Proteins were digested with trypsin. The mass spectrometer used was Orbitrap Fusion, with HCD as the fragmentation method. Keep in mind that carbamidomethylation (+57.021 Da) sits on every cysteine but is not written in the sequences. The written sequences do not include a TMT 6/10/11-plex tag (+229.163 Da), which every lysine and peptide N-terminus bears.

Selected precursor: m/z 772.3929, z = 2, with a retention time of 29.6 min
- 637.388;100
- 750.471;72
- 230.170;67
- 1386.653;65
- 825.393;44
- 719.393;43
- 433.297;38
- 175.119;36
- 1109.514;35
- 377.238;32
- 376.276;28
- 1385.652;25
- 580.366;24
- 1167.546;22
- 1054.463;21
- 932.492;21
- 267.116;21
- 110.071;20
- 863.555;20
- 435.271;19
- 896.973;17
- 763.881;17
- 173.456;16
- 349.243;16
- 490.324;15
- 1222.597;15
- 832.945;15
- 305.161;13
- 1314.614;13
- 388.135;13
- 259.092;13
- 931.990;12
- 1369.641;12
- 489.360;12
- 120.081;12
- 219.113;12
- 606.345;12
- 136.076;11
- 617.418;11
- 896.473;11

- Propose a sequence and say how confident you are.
  FINDCTELFR
Confidence: almost certain, 99%

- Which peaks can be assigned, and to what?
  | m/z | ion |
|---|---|
| 120.081 | Imm-F |
| 175.119 | y_1+ |
| 230.170 | whole tag |
| 305.161 | y_2-NH3+ |
| 349.243 | a_1+ |
| 377.238 | b_1+ |
| 435.271 | y_3+ |
| 490.324 | b_2+ |
| 719.393 | b_4+ |
| 763.881 | parent-NH3++ |
| 825.393 | y_6+ |
| 1054.463 | y_8+ |
| 1109.514 | b_7+ |
| 1167.546 | y_9+ |
| 1222.597 | b_8+ |

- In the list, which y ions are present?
  y1, y3, y6, y8 and y9.